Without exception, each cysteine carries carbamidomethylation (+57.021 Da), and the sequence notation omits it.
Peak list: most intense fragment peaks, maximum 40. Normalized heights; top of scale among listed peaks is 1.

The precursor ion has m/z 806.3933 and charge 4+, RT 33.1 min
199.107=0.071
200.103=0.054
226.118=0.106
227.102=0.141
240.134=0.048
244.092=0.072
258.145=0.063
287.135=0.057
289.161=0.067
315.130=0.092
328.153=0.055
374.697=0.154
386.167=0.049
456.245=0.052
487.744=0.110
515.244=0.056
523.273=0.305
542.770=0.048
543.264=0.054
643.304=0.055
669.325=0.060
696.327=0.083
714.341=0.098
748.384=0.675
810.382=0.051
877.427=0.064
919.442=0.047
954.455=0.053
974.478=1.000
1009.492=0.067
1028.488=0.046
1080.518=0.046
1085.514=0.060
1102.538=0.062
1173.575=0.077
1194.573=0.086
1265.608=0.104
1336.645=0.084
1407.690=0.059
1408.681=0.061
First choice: LGSAADQAPETKPGAQAEGGAAAAQPEPQPHGGR, probability 90%
Elemental formula: C134H212N44O49; Theoretical neutral mass: 3221.5450 Da; Share of listed intensity explained: 85%; Backbone bonds with an ion: 12 of 33; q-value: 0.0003; Organism: Zalophus californianus; Precursor neutral mass: 3221.544 Da; Order taken from the database: L1-S3, A4-D6, P9-A21, P28-Q29, P30-H31, G32-R34
Interpreted peaks:
199.107=0.071 <int. PE-CO>
200.103=0.054 <int. QA>
226.118=0.106 <int. QP>
227.102=0.141 <int. PE>
240.134=0.048 <b3-H2O>
244.092=0.072 <int. DQ>
258.145=0.063 <b3>
287.135=0.057 <int. GSAA>
289.161=0.067 <y3>
315.130=0.092 <int. ADQ>
328.153=0.055 <int. PET>
374.697=0.154 <y7 2+>
386.167=0.049 <int. AADQ>
456.245=0.052 <int. PETK>
487.744=0.110 <y9 2+>
515.244=0.056 <b6>
523.273=0.305 <y5>
542.770=0.048 <y10-H2O 2+>
543.264=0.054 <y10-NH3 2+>
643.304=0.055 <b7>
669.325=0.060 <none>
696.327=0.083 <b8-H2O>
714.341=0.098 <b8>
748.384=0.675 <y7>
810.382=0.051 <none>
877.427=0.064 <y8>
919.442=0.047 <none>
954.455=0.053 <b21 2+>
974.478=1.000 <y9>
1009.492=0.067 <none>
1028.488=0.046 <none>
1080.518=0.046 <none>
1085.514=0.060 <y10-NH3>
1102.538=0.062 <y10>
1173.575=0.077 <y11>
1194.573=0.086 <none>
1265.608=0.104 <none>
1336.645=0.084 <none>
1407.690=0.059 <none>
1408.681=0.061 <none>

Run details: The sample was taken from Zalophus californianus. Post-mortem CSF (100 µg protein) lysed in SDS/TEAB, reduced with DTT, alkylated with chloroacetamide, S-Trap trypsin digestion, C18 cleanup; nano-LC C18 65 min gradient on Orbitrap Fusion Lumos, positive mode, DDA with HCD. The sample: material: cerebrospinal fluid; setting: stranded animals in rehabilitation, collected post-mortem. The sample was digested using trypsin. Measured on Orbitrap Fusion Lumos.